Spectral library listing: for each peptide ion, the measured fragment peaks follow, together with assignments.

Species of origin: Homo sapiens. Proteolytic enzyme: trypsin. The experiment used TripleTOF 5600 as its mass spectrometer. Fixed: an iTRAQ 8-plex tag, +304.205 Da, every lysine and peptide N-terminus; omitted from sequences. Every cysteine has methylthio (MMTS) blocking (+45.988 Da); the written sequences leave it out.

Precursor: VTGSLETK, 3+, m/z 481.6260
'102.056' '9', '129.104' '4', '139.088' '6',
'140.072' '5', '141.096' '17', '143.104' '26',
'145.106' '23', '147.109' '16', '149.117' '6',
'159.076' '4' internal TG, '159.105' '4', '161.110' '4',
'163.111' '5', '173.129' '10', '185.095' '4',
'187.128' '4', '201.184' '62', '203.184' '18',
'205.190' '11', '213.087' '5', '215.129' '11',
'219.194' '36', '221.195' '11', '223.202' '7',
'228.099' '15', '233.135' '4', '243.134' '6' internal LE,
'246.108' '4' internal TGS, '304.226' '7', '305.211' '42' whole tag,
'316.183' '6', '341.183' '4', '359.194' '5' internal TGSL,
'376.280' '21', '403.280' '6', '404.279' '100' b1,
'420.240' '8', '434.256' '4', '450.312' '7',
'451.316' '75' y1, '461.305' '8', '487.317' '10' b2-H2O,
'503.275' '5', '505.324' '15' b2, '521.285' '12',
'534.340' '5', '544.338' '8' b3-H2O, '544.341' '4',
'552.363' '66' y2, '562.347' '30' b3, '564.396' '4',
'620.357' '4', '621.388' '16' a4, '631.370' '83' b4-H2O,
'645.391' '10', '649.379' '65' b4, '663.395' '27' y3-H2O,
'681.407' '23' y3, '734.471' '7' a5, '735.380' '6',
'744.457' '11' b5-H2O, '762.458' '18' b5, '810.287' '4',
'891.508' '9' b6
Probability: 0.99

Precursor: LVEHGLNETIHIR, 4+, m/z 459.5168
'110.072' '100' Imm-H, '133.086' '38', '136.076' '8',
'141.093' '8', '143.101' '31', '145.111' '14',
'147.065' '8', '147.113' '10', '153.109' '17',
'157.100' '10', '158.089' '15', '175.121' '27' y1,
'183.150' '7', '187.151' '7', '195.089' '8',
'201.181' '37', '203.184' '9', '205.190' '10',
'207.033' '10', '213.131' '10' y3++, '219.191' '14',
'221.086' '13', '221.199' '8', '223.158' '10',
'251.152' '7', '274.686' '7', '281.056' '10',
'288.202' '15' y2, '290.168' '7', '296.154' '12',
'304.227' '11', '305.213' '15' whole tag, '323.219' '14',
'324.149' '15', '325.144' '8', '392.237' '8' b4++,
'418.296' '30' b1, '425.265' '18' y3, '440.283' '15',
'441.145' '10', '451.318' '20', '469.794' '9',
'475.319' '14', '517.367' '15' b2, '538.347' '12' y4,
'548.389' '7', '583.347' '6', '586.332' '15',
'598.858' '7', '606.351' '6', '635.380' '6',
'639.363' '6', '640.352' '6' b9-H2O++, '646.409' '17' b3,
'677.342' '4', '755.488' '4', '768.412' '3',
'768.494' '3', '795.373' '4', '796.393' '3',
'796.485' '4', '882.519' '4', '1052.536' '4',
'1052.590' '7' y9
Probability: 0.99

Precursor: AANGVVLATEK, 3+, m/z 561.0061
'101.072' '3', '102.057' '7', '129.104' '4',
'139.089' '6', '141.067' '6', '141.100' '12',
'143.104' '16', '145.107' '18', '147.110' '12',
'149.118' '4', '159.106' '4', '171.152' '4',
'175.120' '4', '183.116' '3', '201.184' '45',
'203.104' '5', '203.186' '14', '205.192' '11',
'212.106' '7', '213.090' '7', '215.124' '6',
'219.194' '30', '221.197' '9', '223.203' '6',
'231.101' '5', '233.132' '4', '242.116' '4',
'258.114' '5', '270.110' '7', '304.220' '6',
'305.212' '20' whole tag, '341.146' '3', '376.248' '25' b1,
'390.299' '7', '418.293' '58', '447.287' '10' b2,
'450.311' '5', '451.316' '100' y1, '546.350' '31',
'550.386' '57', '580.360' '11' y2, '617.343' '5',
'618.345' '64', '618.355' '9' b4, '649.453' '17',
'675.394' '44', '681.405' '20' y3, '689.422' '10' a5,
'717.413' '51', '717.419' '5' b5, '734.426' '4' y4-H2O,
'746.433' '13', '752.441' '15' y4, '778.495' '5',
'803.453' '14', '816.482' '56' b6, '865.532' '7' y5,
'886.488' '13', '904.504' '6', '1015.529' '5',
'1015.546' '7', '1033.544' '17', '1122.654' '6',
'1132.597' '4'
Probability: 0.99

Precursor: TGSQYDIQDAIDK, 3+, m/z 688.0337
'136.076' '34' Imm-Y, '141.101' '25', '143.105' '25',
'145.106' '22', '147.111' '10', '159.102' '14',
'161.115' '12', '163.111' '8', '199.107' '8',
'201.126' '10', '201.186' '64', '203.186' '24',
'205.190' '9', '215.134' '8', '216.097' '8' internal SQ,
'219.193' '40', '221.201' '8', '226.094' '8',
'227.070' '8', '233.140' '10', '244.096' '22',
'261.129' '8', '279.095' '18' internal YD, '305.205' '10',
'315.126' '12' internal QDA, '340.151' '12', '388.252' '17',
'406.260' '26' b1, '451.315' '83' y1, '452.336' '15',
'463.274' '17' b2, '532.298' '10' b3-H2O, '549.314' '8' y2-NH3,
'550.309' '9' b3, '562.347' '10', '566.336' '100' y2,
'603.371' '8', '647.293' '8', '650.372' '12' a4,
'657.312' '8', '660.363' '12' b4-H2O, '678.377' '42' b4,
'679.425' '32' y3, '750.417' '7', '750.469' '8' y4,
'841.450' '29' b5, '847.454' '3', '865.485' '17' y5,
'867.418' '5', '874.480' '5', '956.466' '100' b6,
'957.448' '31', '958.474' '12', '958.543' '5',
'977.489' '5', '993.557' '10' y6, '1069.538' '15' b7,
'1070.567' '11', '1071.650' '7', '1072.627' '5',
'1138.614' '5', '1161.539' '5', '1198.644' '5',
'1209.647' '5'
Probability: 0.99

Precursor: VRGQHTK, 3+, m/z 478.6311
'110.071' '38' Imm-H, '141.098' '10', '143.102' '19',
'145.101' '17', '147.107' '11', '157.097' '15',
'158.082' '13', '159.103' '10', '160.086' '7',
'161.111' '14', '163.106' '16', '165.115' '8',
'175.117' '6', '201.180' '48', '202.187' '3',
'203.183' '12', '205.188' '6', '219.193' '20',
'220.128' '4', '221.194' '4', '223.195' '4',
'281.049' '6', '305.207' '10', '322.226' '5',
'323.226' '10', '376.279' '3' a1, '404.278' '12' b1,
'406.810' '4', '427.764' '13', '451.325' '12' y1,
'470.270' '7', '472.954' '5' parent-NH3+++, '501.292' '5',
'552.354' '10' y2, '565.332' '9', '565.849' '8',
'600.368' '5' b3-NH3, '617.393' '5' b3, '637.378' '7',
'644.392' '6', '645.895' '3', '646.396' '7',
'700.444' '4', '717.448' '5', '727.404' '2',
'728.444' '8' b4-NH3, '745.468' '10' b4, '793.450' '2',
'825.495' '2', '854.541' '5', '859.479' '2',
'882.509' '5', '882.514' '4' b5, '940.570' '2',
'955.588' '2', '983.563' '2' b6, '985.551' '2',
'989.575' '3', '1002.582' '3', '1112.625' '3',
'1129.658' '11', '1215.689' '5', '1269.774' '5',
'1433.875' '100' parent
Probability: 0.95